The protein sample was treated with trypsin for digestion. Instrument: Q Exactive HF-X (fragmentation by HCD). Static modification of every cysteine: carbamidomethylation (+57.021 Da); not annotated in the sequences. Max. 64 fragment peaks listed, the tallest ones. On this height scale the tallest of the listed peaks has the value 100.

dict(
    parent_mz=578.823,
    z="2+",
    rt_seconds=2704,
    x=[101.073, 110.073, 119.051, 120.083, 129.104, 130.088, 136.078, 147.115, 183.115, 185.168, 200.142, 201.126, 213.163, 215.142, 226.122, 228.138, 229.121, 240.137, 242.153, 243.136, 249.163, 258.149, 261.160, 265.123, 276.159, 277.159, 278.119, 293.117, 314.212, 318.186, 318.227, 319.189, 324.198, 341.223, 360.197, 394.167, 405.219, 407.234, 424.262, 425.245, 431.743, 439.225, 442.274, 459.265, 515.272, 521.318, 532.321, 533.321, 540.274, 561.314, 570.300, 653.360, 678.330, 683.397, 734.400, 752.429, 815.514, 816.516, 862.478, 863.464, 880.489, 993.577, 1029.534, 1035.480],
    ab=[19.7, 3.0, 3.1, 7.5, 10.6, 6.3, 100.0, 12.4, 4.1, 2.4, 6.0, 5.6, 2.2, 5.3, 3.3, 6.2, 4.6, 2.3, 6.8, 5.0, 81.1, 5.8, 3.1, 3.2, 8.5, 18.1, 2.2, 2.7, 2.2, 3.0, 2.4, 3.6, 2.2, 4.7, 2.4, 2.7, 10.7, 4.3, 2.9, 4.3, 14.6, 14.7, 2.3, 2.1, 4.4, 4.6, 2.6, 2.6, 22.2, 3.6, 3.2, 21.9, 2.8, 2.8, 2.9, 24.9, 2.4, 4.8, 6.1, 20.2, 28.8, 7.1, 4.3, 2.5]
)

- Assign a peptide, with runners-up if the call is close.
  YLQVLTYEK
Probability: 0.99

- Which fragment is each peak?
  136.078: Imm-Y, 249.163: a2+, 880.489: y7+, 752.429: y6+, 540.274: y4+, 653.360: y5+, 101.073: Imm-Q, 277.159: b2+, 439.225: y3+, 431.743: y7-H2O++, 147.115: y1+, 405.219: b3+, 129.104: y1-H2O+, 276.159: y2+, 993.577: y8+, 242.153: internal LQ, 130.088: y1-NH3+, 228.138: internal QV, 862.478: y7-H2O+, 200.142: internal QV-CO, 258.149: y2-H2O+, 215.142: internal LT, 341.223: internal LQV, 265.123: internal TY, 394.167: internal TYE, 293.117: internal YE, 185.168: internal VL-CO, 442.274: internal QVLT, 213.163: internal VL, 314.212: internal VLT

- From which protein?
  Glycosyltransferase 2-like domain-containing protein (CKN69_00255, A0A7Z8G6Z4, Carnobacterium divergens), residues 221 to 229.